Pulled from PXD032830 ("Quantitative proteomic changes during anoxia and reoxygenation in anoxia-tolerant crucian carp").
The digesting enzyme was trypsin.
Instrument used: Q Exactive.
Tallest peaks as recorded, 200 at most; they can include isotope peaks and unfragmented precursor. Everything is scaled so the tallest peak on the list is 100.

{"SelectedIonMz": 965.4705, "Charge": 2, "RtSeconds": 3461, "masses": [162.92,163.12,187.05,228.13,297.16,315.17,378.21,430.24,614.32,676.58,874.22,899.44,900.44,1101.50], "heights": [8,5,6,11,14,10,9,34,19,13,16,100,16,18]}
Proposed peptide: INSVSSQLSDGPMPSPSAR
Assignment confidence: 90%
Next best: -
Molecular formula: C79H132N24O30S | Mass error: +0.1 ppm | Share of listed intensity explained: 80% | Cleavages seen: 6 of 18 | Measured neutral mass: 1928.926 Da | Residues the ladder does not order: I1-N2, V4-L8, S9-D10, G11-M13, P14-S15, P16-R19
Fragment matches: 899.44 = y9, 430.24 = y4, 614.32 = y6, 1101.50 = y11, 900.44 = y9 13C, 297.16 = b3-H2O, 228.13 = b2, 315.17 = b3